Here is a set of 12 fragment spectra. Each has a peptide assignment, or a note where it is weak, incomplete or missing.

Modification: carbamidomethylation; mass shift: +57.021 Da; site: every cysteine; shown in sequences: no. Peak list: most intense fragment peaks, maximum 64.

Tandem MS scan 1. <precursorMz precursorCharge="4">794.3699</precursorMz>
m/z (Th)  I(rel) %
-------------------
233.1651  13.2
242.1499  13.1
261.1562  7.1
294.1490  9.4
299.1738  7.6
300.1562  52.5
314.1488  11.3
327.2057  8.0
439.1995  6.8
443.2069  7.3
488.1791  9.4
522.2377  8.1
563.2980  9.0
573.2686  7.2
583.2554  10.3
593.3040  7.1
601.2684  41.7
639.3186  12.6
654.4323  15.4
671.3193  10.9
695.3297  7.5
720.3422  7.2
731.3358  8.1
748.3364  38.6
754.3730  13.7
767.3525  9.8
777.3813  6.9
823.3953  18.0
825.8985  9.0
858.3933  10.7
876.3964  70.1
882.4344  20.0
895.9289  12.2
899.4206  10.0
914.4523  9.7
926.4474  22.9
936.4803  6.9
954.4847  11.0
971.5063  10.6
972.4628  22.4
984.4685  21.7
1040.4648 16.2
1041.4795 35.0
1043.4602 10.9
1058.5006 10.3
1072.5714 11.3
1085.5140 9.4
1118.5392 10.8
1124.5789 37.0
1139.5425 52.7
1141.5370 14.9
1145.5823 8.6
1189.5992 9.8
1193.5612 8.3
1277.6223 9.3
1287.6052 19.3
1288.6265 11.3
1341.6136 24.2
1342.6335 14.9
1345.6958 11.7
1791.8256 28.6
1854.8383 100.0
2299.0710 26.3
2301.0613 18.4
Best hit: CPETLFQPSFIGM[+15.9949]ESAGIHETTYNGIMK (confidence 0.50); else CPETLFQPSFIGM[+15.9949]ESAGIHETAYNSIMK (confidence 0.35); else CPETLFQPSFIGMESAGIHETAYNSIM[+15.9949]K (confidence 0.05)
What each peak is for the leading candidate: 1193.5612 is y10 | 825.8985 is y15++ | 899.4206 is y16++ | 1854.8383 is y17 | 984.4685 is y18++ | 2299.0710 is y21 | 1287.6052 is y23++ | 488.1791 is b4 | 601.2684 is b5 | 748.3364 is b6 | 876.3964 is b7 | 1288.6265 is y11-H2O | 1141.5370 is y21-NH3++ | 583.2554 is b5-H2O | 858.3933 is b7-H2O | 1043.4602 is b9-NH3 | 573.2686 is a5 | 720.3422 is a6 | 242.1499 is AGI internal

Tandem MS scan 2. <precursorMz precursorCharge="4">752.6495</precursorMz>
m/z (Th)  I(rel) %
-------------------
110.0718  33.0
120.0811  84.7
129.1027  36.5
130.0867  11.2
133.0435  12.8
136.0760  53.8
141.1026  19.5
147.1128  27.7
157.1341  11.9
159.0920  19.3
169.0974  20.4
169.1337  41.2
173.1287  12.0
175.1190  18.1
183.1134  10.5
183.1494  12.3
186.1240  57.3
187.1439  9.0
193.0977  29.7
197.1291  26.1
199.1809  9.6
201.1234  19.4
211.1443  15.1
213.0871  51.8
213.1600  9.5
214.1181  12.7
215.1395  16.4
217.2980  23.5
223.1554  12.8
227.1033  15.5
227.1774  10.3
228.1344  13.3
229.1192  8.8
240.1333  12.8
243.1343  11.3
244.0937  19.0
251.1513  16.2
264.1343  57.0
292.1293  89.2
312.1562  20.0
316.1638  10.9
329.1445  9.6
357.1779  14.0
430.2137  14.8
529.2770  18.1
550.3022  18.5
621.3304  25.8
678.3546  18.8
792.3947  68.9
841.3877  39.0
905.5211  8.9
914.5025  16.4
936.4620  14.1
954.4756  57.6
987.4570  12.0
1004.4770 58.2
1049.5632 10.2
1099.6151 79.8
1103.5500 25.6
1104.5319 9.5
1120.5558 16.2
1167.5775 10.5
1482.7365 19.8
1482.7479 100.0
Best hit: HIADLAGNPDVILPVPAFNVINGGSHAGNK (confidence 0.90)
Matched intensity: 44% | Residues the ladder does not order: H1-I2, A3-L5, P9-D10, I12-V15, P16-F18, N19-V20, N22-N29
What each peak is: 147.1128 is y1 | 841.3877 is y9 | 954.4756 is y10 | 1167.5775 is y12 | 1482.7479 is y15 | 251.1513 is b2 | 550.3022 is b5 | 621.3304 is b6 | 678.3546 is b7 | 792.3947 is b8 | 1004.4770 is b10 | 1103.5500 is b11 | 129.1027 is y1-H2O | 130.0867 is y1-NH3 | 936.4620 is y10-H2O | 987.4570 is b10-NH3 | 223.1554 is a2 | 312.1562 is PDV internal | 316.1638 is PAF internal | 357.1779 is DLAG internal | 529.2770 is PAFNV internal | 110.0718 is Imm-H | 120.0811 is Imm-F

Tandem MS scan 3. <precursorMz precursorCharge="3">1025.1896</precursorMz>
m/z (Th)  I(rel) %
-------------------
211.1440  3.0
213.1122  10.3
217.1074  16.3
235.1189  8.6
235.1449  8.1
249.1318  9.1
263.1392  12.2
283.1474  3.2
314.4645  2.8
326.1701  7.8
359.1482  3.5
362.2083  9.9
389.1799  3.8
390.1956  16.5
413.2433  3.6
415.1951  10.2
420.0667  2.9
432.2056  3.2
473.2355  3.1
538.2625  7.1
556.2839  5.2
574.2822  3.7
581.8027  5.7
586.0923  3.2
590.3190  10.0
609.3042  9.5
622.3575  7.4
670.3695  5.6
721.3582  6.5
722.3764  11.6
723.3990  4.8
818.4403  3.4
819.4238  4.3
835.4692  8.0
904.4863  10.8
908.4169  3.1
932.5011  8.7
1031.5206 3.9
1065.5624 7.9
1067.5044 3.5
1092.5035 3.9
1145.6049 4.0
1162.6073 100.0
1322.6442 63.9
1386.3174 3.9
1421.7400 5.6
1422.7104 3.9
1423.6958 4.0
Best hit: YVVLFFYPLDFTFVCPTEIIAFSER (confidence 0.90)
Matched intensity: 62% | Residues the ladder does not order: Y1-V2, L4-F5, F6-Y7, P8-V14, T17-E18, F22-R25
What each peak is: 538.2625 is y4 | 609.3042 is y5 | 722.3764 is y6 | 835.4692 is y7 | 1065.5624 is y9 | 1162.6073 is y10 | 581.8027 is y10++ | 1322.6442 is y11 | 263.1392 is b2 | 362.2083 is b3 | 622.3575 is b5 | 932.5011 is b7 | 818.4403 is y7-NH3 | 1145.6049 is y10-NH3 | 235.1449 is a2 | 211.1440 is PL internal | 326.1701 is PLD internal | 721.3582 is PLDFTF internal

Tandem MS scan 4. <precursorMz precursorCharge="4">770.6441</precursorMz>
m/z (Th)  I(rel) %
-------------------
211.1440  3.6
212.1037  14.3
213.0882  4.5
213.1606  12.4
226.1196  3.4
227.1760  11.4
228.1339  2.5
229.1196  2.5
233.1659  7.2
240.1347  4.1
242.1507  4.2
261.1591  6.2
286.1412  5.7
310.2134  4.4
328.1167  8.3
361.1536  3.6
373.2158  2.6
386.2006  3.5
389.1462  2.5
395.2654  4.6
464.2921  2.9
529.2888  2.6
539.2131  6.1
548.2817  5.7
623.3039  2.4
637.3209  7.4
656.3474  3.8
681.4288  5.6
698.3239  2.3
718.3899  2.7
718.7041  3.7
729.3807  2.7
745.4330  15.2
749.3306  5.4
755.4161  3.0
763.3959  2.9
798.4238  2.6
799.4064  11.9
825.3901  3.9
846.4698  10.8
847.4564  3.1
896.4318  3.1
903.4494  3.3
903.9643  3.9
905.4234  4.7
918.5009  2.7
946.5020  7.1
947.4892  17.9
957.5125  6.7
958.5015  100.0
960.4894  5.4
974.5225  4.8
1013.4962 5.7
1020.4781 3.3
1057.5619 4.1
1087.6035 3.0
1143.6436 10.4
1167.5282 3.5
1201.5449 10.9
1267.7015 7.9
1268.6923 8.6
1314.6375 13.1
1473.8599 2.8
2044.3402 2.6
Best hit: VLLSICSLLCDPNPDDPLVPEIAHTYK (confidence 0.60); else another sequence or form (confidence 0.40)
What each peak is: 548.2817 is y4 | 958.5015 is y8 | 1057.5619 is y9 | 529.2888 is y9++ | 1267.7015 is y11 | 903.4494 is y16++ | 213.1606 is b2 | 395.2654 is b4-H2O | 755.4161 is b7-H2O | 310.2134 is PLV internal | 361.1536 is SIC internal | 389.1462 is LCD internal | 637.3209 is PDDPLV internal

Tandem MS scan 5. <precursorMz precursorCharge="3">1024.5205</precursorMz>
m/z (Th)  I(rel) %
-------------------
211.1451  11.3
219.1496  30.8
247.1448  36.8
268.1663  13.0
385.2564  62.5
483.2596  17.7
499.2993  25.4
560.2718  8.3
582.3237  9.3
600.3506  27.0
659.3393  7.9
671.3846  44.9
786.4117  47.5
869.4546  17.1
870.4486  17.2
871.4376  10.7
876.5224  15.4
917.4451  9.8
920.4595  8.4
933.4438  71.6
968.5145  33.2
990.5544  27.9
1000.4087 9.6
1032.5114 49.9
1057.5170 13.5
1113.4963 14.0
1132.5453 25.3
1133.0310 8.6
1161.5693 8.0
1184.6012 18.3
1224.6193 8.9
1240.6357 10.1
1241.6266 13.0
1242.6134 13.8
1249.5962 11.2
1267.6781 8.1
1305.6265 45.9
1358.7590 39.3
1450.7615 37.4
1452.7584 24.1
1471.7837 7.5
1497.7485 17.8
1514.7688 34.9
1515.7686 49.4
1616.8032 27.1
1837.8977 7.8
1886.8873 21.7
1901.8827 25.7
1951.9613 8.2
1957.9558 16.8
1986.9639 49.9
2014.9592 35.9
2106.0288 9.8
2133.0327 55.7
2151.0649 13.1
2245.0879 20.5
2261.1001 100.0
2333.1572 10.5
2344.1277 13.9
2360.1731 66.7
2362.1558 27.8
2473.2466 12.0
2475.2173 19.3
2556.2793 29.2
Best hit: HLEGM[+15.9949]SEEAIMELNLPTGIPILYELDK (confidence 0.60); else FVCSGVFRQTSVLLQISPVSHCHTRR (confidence 0.15); else another sequence or form (confidence 0.25)
The fragments do not clearly separate these candidates.
What each peak is for the leading candidate: 990.5544 is y8 | 1358.7590 is y12 | 1000.4087 is b9 | 1113.4963 is b10 | 1032.5114 is b19-H2O++

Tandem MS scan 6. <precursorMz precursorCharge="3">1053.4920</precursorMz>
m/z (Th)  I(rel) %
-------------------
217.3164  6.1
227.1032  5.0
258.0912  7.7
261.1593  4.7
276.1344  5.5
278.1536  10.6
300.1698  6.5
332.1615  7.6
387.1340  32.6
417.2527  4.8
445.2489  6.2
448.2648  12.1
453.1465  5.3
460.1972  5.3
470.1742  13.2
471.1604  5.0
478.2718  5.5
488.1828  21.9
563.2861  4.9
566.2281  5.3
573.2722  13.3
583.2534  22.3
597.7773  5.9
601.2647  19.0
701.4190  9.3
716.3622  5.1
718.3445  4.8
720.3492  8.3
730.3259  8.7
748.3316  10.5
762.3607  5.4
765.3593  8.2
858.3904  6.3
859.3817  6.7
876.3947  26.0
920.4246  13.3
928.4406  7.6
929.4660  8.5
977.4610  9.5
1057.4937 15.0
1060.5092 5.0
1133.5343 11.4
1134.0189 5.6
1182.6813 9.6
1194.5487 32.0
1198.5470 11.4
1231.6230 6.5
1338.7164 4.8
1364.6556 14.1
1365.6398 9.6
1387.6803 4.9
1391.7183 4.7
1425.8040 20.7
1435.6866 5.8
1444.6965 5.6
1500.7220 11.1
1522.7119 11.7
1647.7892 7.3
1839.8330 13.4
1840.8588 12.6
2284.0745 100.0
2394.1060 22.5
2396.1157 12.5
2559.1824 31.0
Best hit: CPETLFQPSFIGMESAGIHETAYNSIMK (confidence 0.55); else CPETLFQPSFIGMESAGIHETTYNGIMK (confidence 0.30)
The fragments do not clearly separate these candidates.
What each peak is for the leading candidate: 278.1536 is y2 | 478.2718 is y4 | 258.0912 is b2 | 387.1340 is b3 | 488.1828 is b4 | 601.2647 is b5 | 748.3316 is b6 | 876.3947 is b7 | 1133.5343 is y21-NH3++ | 2394.1060 is y22-NH3 | 470.1742 is b4-H2O | 583.2534 is b5-H2O | 730.3259 is b6-H2O | 858.3904 is b7-H2O | 573.2722 is a5 | 332.1615 is PSF internal | 445.2489 is PSFI internal | 716.3622 is PETLFQ internal

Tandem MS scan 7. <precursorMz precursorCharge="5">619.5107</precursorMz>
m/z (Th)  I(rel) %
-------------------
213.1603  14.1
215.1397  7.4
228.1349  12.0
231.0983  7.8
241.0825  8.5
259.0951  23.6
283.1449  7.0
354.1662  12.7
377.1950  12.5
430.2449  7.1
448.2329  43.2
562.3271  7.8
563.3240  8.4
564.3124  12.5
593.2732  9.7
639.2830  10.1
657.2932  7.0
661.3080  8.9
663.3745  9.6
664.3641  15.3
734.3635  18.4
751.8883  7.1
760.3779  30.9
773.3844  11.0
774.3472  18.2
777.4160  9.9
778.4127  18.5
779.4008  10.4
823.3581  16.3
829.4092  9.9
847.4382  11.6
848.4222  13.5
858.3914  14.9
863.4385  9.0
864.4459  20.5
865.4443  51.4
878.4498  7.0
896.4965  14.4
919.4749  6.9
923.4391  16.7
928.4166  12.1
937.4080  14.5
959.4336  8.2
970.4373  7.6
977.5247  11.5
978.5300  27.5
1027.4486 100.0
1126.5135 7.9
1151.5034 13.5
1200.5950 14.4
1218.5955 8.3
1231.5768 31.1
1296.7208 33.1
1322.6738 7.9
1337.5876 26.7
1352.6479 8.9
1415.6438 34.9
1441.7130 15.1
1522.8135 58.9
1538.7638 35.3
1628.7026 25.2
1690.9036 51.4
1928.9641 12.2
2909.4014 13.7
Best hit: ALSDHHVYLEGTLLKPNM[+15.9949]VTAGHACSQK (confidence 0.90)
Matched intensity: 12% | Residues the ladder does not order: A1-L2, S3-H6, L9-E10, G11-L13, L14-V19, A21-H23, A24-K28
What each peak is: 593.2732 is y5 | 858.3914 is y8 | 959.4336 is y9 | 829.4092 is y15++ | 1928.9641 is y18 | 2909.4014 is y26 | 661.3080 is b6 | 760.3779 is b7 | 923.4391 is b8 | 1352.6479 is y13-CH4SO

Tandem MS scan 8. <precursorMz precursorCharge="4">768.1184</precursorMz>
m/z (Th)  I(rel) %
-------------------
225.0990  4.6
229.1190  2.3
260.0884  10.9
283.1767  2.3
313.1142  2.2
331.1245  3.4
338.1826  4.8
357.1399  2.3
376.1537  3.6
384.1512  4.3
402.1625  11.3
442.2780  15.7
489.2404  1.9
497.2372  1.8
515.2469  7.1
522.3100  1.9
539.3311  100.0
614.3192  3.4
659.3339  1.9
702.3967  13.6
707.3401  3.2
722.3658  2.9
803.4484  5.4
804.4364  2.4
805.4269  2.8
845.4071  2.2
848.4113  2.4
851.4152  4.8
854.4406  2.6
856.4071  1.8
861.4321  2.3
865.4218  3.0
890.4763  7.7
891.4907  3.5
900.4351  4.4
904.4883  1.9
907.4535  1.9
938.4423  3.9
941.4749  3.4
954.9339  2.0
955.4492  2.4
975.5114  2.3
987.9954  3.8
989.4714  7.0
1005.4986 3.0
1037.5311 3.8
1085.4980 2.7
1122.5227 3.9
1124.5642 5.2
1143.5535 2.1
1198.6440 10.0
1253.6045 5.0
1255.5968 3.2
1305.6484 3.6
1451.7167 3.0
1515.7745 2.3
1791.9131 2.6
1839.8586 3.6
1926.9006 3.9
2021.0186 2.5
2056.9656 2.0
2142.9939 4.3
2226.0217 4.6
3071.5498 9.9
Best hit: SGDAAIVEM[+15.9949]IPGKPM[+15.9949]CVESFSEYPPLGR (confidence 0.85); else another sequence or form (confidence 0.15)
Matched intensity: 52% | Residues the ladder does not order: S1-D3, E8-E22, P25-R28
What each peak is: 442.2780 is y4 | 539.3311 is y5 | 702.3967 is y6 | 260.0884 is b3 | 331.1245 is b4 | 402.1625 is b5 | 515.2469 is b6 | 614.3192 is b7 | 522.3100 is y5-NH3 | 313.1142 is b4-H2O | 384.1512 is b5-H2O | 497.2372 is b6-H2O | 229.1190 is VE internal | 283.1767 is PGK internal | 376.1537 is VEM[+15.9949] internal | 489.2404 is IVEM[+15.9949] internal

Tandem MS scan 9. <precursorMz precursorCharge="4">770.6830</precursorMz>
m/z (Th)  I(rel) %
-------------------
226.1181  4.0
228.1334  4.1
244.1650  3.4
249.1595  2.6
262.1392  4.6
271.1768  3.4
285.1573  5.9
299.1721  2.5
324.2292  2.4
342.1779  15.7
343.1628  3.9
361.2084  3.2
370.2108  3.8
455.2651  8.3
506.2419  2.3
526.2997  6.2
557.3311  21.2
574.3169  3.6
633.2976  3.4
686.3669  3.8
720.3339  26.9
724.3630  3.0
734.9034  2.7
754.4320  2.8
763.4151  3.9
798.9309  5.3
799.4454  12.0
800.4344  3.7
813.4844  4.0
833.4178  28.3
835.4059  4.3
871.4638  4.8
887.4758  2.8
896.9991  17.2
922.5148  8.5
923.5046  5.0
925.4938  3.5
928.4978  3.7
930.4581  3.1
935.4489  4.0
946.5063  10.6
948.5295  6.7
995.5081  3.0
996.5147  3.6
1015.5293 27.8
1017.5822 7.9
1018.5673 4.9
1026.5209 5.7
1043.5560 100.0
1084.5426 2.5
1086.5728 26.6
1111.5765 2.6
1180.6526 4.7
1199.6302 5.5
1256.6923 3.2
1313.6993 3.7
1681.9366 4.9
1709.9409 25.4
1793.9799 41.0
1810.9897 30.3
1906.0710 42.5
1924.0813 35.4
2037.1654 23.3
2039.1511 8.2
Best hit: GLDPARVNVPVVGGHAGITIIPLISQCTPK (confidence 0.90)
Matched intensity: 61% | Residues the ladder does not order: G1-V9, P10-H15, A16-G17, Q26-T28, P29-K30
What each peak is: 244.1650 is y2 | 633.2976 is y5 | 720.3339 is y6 | 833.4178 is y7 | 946.5063 is y8 | 1043.5560 is y9 | 922.5148 is b9 | 734.9034 is b15++ | 798.9309 is b17++ | 1709.9409 is b18 | 1810.9897 is b19 | 1924.0813 is b20 | 2037.1654 is b21 | 928.4978 is y8-H2O | 1026.5209 is y9-NH3 | 923.5046 is y18-NH3++ | 1793.9799 is b19-NH3 | 896.9991 is b19-H2O++ | 1906.0710 is b20-H2O | 324.2292 is IIP internal

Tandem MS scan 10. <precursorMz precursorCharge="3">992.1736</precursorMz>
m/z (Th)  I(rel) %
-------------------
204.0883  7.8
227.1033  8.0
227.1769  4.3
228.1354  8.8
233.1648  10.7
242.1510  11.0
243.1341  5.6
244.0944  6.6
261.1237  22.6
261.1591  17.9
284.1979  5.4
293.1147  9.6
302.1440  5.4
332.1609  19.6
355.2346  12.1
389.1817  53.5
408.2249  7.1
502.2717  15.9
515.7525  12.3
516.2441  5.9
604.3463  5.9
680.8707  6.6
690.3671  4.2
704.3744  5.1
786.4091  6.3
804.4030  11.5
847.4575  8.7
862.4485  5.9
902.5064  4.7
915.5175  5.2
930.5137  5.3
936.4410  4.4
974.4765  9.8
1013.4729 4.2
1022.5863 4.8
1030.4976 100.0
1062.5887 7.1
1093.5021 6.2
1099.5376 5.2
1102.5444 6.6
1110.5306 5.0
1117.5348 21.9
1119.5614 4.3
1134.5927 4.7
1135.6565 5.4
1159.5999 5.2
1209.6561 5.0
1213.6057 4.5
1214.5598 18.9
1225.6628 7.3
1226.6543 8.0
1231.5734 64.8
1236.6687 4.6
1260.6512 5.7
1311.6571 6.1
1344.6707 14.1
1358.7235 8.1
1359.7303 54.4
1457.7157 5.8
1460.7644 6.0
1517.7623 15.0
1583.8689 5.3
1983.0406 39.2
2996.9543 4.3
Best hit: LGLALNFSVFYYEILNSPENACQLAK (confidence 0.90)
Matched intensity: 41% | Residues the ladder does not order: L1-L3, L5-V9, Y12-E13, P18-E19, A21-K26
What each peak is: 690.3671 is y6 | 804.4030 is y7 | 1030.4976 is y9 | 515.7525 is y9++ | 1117.5348 is y10 | 1231.5734 is y11 | 1344.6707 is y12 | 1457.7157 is y13 | 284.1979 is b3 | 355.2346 is b4 | 915.5175 is b9 | 1062.5887 is b10 | 1225.6628 is b11 | 1517.7623 is b13 | 1013.4729 is y9-NH3 | 1099.5376 is y10-H2O | 1214.5598 is y11-NH3 | 242.1510 is GLA internal

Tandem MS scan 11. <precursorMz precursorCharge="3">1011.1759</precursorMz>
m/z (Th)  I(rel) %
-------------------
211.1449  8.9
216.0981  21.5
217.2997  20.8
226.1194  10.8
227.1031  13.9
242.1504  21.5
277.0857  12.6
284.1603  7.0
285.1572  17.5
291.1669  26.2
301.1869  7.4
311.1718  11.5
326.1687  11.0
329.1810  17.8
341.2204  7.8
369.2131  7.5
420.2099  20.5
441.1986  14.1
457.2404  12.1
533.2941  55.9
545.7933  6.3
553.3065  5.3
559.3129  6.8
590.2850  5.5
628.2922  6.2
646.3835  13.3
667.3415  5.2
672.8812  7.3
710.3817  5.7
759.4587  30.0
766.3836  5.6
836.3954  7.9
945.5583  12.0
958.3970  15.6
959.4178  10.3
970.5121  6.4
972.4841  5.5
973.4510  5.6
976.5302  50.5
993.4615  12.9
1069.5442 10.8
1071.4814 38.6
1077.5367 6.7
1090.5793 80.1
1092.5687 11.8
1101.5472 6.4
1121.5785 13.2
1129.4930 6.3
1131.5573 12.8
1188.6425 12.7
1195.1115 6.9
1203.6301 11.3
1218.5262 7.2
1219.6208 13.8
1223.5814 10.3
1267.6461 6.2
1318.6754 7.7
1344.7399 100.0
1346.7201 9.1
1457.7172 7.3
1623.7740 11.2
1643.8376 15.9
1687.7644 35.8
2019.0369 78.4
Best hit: HLESM[+15.9949]SDAAIM[+15.9949]ELNLPTGIPIVYELDK (confidence 0.90)
Matched intensity: 27% | Residues the ladder does not order: H1-A9, E12-L15, P16-I19, P20-I21, Y23-K27
What each peak is: 667.3415 is y5 | 766.3836 is y6 | 976.5302 is y8 | 1344.7399 is y12 | 672.8812 is y12++ | 958.3970 is b9 | 1071.4814 is b10 | 1218.5262 is b11 | 1687.7644 is b15 | 1623.7740 is b15-CH4SO | 341.2204 is LNL internal | 369.2131 is LPTG internal

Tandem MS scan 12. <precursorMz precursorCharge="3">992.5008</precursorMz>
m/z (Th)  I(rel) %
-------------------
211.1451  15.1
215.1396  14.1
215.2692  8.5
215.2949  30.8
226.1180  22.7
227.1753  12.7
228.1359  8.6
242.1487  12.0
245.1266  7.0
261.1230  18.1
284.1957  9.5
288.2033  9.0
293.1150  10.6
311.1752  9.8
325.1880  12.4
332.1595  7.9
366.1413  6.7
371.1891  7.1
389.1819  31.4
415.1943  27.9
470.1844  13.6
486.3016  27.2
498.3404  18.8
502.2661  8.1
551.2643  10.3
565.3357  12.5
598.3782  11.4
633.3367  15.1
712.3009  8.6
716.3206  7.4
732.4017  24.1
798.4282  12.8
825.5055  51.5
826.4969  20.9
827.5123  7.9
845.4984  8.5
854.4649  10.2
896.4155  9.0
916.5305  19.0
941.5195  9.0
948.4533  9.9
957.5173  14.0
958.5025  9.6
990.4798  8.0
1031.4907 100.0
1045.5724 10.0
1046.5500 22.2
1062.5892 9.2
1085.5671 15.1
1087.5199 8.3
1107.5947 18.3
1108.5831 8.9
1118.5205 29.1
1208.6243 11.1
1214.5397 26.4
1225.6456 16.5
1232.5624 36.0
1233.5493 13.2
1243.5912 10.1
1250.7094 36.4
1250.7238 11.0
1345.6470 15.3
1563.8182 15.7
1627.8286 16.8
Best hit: LGLALNFSVFYYEILNSPEQACDLAK (confidence 0.90)
Matched intensity: 28% | Residues the ladder does not order: L1-L3, A4-F10, Y12-I14, P18-K26
What each peak is: 1031.4907 is y9 | 1118.5205 is y10 | 1232.5624 is y11 | 1345.6470 is y12 | 284.1957 is b3 | 1062.5892 is b10 | 1225.6456 is b11 | 1214.5397 is y11-H2O | 948.4533 is y16-H2O++ | 565.3357 is b6-NH3 | 1045.5724 is b10-NH3 | 1208.6243 is b11-NH3 | 242.1487 is GLA internal

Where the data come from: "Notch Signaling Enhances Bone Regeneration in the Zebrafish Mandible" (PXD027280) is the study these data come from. The sample was sourced from Danio rerio. The digest was prepared with trypsin. MS/MS acquired on Q Exactive HF. Processing: isotope clusters collapsed and converted to charge 1; other peaks left as measured.